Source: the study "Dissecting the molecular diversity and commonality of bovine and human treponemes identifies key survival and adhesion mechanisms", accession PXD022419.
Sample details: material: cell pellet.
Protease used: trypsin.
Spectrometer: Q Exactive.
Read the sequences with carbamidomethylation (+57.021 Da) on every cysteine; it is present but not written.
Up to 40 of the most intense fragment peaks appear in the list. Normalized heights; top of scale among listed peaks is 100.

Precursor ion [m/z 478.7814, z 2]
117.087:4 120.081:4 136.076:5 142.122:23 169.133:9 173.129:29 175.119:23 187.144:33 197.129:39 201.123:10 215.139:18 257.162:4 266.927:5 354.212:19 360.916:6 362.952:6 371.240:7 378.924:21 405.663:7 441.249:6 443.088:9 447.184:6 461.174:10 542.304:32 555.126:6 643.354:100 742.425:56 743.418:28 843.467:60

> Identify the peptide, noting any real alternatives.
ITVTGNPVR (prob. 99%)

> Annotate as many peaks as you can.
643.354: y6, 843.467: y8, 742.425: y7, 197.129: b2-18, 187.144: a2, 542.304: y5, 173.129: int. TV-28, 175.119: y1, 354.212: y3-17, 215.139: b2, 201.123: int. TV, 371.240: y3, 257.162: y2-17

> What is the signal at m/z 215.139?
You are looking at b2 at m/z 215.139, which corresponds to the first 2 residues (IT), charge 1+.

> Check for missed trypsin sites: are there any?
There are none.